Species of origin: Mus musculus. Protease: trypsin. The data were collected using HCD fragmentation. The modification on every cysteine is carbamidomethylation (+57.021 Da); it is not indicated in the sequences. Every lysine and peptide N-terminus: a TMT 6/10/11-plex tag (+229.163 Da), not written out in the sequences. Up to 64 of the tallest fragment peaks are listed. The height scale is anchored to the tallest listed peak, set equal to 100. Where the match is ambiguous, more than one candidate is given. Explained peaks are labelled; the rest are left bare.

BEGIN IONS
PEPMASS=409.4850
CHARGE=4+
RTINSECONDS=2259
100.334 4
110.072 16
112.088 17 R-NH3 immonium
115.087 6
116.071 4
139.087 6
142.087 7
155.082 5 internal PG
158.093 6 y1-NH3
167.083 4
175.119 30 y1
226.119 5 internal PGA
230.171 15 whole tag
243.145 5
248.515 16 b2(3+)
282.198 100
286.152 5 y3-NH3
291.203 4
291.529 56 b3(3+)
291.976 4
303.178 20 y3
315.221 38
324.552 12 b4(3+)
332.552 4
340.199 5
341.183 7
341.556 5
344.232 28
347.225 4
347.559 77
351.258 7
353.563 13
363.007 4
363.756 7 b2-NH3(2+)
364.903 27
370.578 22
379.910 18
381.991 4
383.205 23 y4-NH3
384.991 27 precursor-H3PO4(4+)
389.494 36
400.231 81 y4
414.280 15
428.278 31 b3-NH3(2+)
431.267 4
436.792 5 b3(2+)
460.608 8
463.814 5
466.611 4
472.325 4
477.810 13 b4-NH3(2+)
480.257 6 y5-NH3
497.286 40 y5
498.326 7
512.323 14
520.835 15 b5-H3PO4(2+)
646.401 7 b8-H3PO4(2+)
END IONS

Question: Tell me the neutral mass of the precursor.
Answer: 1633.911 Da, found by subtracting 1.00728 from the m/z and multiplying the difference by 4.

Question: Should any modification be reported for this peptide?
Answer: Yes, as follows: phosphorylation on S5.

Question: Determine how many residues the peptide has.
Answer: 10 residues long.

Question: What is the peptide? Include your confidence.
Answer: KREVS(+79.97)PPGAR
ID confidence: 99%